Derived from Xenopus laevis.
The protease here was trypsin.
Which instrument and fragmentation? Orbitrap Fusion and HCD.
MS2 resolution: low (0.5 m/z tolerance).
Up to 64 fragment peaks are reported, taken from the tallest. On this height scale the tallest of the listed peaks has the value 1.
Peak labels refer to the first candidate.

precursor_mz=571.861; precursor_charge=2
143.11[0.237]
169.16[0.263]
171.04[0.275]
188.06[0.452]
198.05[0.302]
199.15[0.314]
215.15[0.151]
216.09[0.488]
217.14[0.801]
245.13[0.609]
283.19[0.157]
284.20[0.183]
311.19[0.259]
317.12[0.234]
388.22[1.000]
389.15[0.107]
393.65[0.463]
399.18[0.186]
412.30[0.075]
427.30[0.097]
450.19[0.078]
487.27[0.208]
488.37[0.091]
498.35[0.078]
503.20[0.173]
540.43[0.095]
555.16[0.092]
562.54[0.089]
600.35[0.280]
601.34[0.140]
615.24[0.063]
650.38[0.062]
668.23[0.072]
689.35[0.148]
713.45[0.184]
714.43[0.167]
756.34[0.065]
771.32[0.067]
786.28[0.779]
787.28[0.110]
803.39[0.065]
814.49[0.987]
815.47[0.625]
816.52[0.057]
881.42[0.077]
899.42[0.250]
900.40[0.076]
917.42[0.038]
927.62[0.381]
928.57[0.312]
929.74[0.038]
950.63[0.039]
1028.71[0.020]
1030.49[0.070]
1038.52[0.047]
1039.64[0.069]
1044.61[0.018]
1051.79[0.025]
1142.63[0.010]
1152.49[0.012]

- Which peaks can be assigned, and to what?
  317.12: y3, 388.22: y4, 487.27: y5, 600.35: y6, 713.45: y7, 814.49: y8, 927.62: y9, 1028.71: y10, 216.09: b2, 198.05: b2-H2O, 311.19: b3-H2O, 412.30: b4-H2O, 188.06: a2, 389.15: y4 13C, 488.37: y5 13C, 601.34: y6 13C, 815.47: y8 13C

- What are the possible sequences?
  NTITLLVAGLK - almost certain, 99%

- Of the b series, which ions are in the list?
  b2.

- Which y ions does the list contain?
  y3, y4, y5, y6, y7, y8, y9 and y10.

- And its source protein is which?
  Cytoplasmic dynein 1 heavy chain 1 (LOC108699777, A0A8J1LN21), residues 798 to 808; number of other genes with the same peptide: 1.